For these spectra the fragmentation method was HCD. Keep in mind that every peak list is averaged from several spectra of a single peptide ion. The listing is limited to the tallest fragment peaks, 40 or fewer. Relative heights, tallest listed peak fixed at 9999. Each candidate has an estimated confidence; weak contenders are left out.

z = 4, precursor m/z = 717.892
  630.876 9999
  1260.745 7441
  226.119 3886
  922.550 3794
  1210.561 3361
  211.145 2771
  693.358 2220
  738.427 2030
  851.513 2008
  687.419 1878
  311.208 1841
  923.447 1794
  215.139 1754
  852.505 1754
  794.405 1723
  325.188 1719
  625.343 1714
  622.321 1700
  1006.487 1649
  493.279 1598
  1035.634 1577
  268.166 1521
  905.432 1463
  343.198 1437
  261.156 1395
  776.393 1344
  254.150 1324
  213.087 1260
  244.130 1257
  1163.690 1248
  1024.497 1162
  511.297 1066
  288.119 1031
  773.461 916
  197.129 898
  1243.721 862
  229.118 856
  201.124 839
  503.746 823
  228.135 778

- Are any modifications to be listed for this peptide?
  No, none.

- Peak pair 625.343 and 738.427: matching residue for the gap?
  The peaks are 113.084 apart, matching leucine or isoleucine (L/I) with residue mass 113.084.

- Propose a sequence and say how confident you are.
  LEHIEATETEGITALPGAIALLNHLNK
Confidence: 99%

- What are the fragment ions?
  261.16 [y2 +NK], 511.30 [y4 +HL], 625.34 [y5 +N], 738.43 [y6 +L], 851.51 [y7 +L], 922.55 [y8 +A], 1035.63 [y9 +I], 1163.69 [y11 +GA], 1260.75 [y12 +P], 630.88 [y12^2], 687.42 [y13^2 +L], 773.46 [y15^2 +TA], 493.28 [b4], 622.32 [b5 +E], 693.36 [b6 +A], 794.41 [b7 +T], 923.45 [b8 +E], 1024.50 [b9 +T], 1210.56 [b11 +EG], 244.13 [y2-NH3], 1243.72 [y12-NH3], 776.39 [b7-H2O], 905.43 [b8-H2O], 1006.49 [b9-H2O], 503.75 [b9-H2O^2], 215.14 [a2], 211.15 [int LP], 226.12 [int PGA], 228.14 [int LN], 268.17 [int LPG], 288.12 [int TEG], 343.20 [int GITA], 852.51 [y7 13C]

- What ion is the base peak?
  m/z 630.876 is due to y12^2, that is, the last 12 residues (PGAIALLNHLNK), charge 2+.